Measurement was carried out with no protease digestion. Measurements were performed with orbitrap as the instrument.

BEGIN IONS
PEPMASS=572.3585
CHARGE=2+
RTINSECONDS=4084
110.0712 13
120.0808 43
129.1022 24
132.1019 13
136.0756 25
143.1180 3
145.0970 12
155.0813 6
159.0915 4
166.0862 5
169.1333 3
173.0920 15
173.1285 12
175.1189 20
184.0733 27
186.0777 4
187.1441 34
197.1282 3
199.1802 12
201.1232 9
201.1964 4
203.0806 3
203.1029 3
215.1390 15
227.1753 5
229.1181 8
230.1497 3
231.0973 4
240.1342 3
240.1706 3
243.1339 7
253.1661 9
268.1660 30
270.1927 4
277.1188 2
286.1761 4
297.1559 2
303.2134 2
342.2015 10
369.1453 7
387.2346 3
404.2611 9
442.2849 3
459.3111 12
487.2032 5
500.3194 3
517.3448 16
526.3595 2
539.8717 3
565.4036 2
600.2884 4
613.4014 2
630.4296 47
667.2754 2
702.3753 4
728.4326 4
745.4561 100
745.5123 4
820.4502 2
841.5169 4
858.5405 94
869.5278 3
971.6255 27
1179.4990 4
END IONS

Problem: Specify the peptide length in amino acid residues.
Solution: 10 residues in total.

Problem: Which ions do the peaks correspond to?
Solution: {"175.12": "y1", "303.21": "y2", "404.26": "y3", "517.34": "y4", "630.43": "y5", "745.46": "y6", "858.54": "y7", "971.63": "y8", "173.09": "b2", "286.18": "b3", "387.23": "y3-17", "500.32": "y4-17", "613.40": "y5-17", "728.43": "y6-17", "155.08": "b2-18", "268.17": "b3-18", "145.10": "a2", "187.14": "int(TI-28)", "197.13": "int(TI-18)", "199.18": "int(II-28)", "201.12": "int(ID-28)", "215.14": "int(TI)", "227.18": "int(II)", "229.12": "int(ID)", "230.15": "int(TK)", "342.20": "int(IID)"}

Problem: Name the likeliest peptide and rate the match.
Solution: ATIIDILTKR (confidence 99%)